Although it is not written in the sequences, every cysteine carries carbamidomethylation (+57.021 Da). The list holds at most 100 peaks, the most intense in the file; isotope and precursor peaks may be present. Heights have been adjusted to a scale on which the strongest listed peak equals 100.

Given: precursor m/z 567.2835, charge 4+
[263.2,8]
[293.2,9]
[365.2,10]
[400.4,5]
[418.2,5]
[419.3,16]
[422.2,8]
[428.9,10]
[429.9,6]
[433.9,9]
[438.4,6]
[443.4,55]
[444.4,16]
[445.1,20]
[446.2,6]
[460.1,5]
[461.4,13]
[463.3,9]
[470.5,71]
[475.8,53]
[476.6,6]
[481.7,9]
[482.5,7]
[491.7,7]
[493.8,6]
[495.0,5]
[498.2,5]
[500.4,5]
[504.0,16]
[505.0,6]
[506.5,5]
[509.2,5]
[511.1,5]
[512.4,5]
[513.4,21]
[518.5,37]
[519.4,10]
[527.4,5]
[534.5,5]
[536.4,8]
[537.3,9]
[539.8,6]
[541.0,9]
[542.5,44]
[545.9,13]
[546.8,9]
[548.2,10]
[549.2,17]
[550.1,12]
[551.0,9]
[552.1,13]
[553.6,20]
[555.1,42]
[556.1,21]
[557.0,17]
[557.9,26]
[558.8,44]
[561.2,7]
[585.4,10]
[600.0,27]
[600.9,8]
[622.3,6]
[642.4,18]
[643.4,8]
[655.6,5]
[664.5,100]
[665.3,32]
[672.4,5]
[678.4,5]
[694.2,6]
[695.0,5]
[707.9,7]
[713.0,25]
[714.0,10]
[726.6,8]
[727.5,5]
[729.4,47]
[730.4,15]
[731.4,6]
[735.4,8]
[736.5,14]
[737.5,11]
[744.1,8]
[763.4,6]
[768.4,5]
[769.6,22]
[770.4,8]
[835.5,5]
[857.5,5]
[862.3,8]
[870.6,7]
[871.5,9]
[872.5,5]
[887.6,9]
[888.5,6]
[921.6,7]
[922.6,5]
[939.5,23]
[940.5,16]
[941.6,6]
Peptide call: HWHGLWAM(ox)YEPLSGPDIIK, near certain, 99%
PTMs: oxidation on M8
Chemical formula: C107H152N26O27S
Calculated mass: 2265.1041 Da
Taxon: Ceratopteris richardii
Observed mass: 2265.105 Da
Order not fixed by the main ion series: H1-Y9, P15-K19
Assignments: y5 at 585.4, y6 at 642.4, y7 at 729.4, y9 at 939.5, y9^2 at 470.5, b9^2 at 600.0, b10^2 at 664.5, b10^3 at 443.4, b11^2 at 713.0, b11^3 at 475.8, b12^2 at 769.6, b13^3 at 542.5, b8^2 or b4 at 518.5, y6 isotope at 643.4, y7 isotope at 730.4, y9 isotope at 940.5

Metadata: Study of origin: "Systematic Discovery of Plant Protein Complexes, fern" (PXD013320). Sample organism: Ceratopteris richardii. Sample details: run type: fraction series; material: frond extract; extract: native extract, size exclusion chromatography. Digestion protease: trypsin. The mass spectrometer used for acquisition was Orbitrap Fusion. Fragment tolerance: 0.5 m/z.